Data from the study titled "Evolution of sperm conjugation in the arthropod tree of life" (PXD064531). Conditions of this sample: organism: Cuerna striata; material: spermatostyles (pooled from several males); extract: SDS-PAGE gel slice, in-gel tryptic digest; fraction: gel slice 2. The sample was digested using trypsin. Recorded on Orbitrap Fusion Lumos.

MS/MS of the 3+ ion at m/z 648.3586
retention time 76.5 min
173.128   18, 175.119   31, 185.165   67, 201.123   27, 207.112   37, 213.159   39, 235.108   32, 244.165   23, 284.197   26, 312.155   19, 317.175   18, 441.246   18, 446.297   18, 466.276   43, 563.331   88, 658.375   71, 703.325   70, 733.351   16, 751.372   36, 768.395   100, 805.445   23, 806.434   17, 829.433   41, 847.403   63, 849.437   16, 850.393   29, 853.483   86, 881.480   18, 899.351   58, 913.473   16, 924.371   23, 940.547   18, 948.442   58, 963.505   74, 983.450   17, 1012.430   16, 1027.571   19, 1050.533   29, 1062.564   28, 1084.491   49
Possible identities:
1. KRPEEQIVSAFPDVTVK (0.90)
Molecular formula: C87H143N23O27
Monoisotopic mass: 1942.0524 Da
Precursor error: +0.8 ppm
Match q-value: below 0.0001
Source protein: protein-serine/threonine phosphatase (g.22182, A0A1B6F2S9)
Residues: 199-215
Measured neutral mass: 1942.054 Da
Stretches of unproven order: K1-Q6, S9-A10, P12-D13, V14-T15, V16-K17
Ions assigned:
mz,ion
312.155,b5-NH3^2
441.246,b7^2
446.297,y4
658.375,y6
751.372,b6-NH3
768.395,b6
805.445,y7
849.437,b15^2
853.483,a7
881.480,b7
963.505,y9
1062.564,y10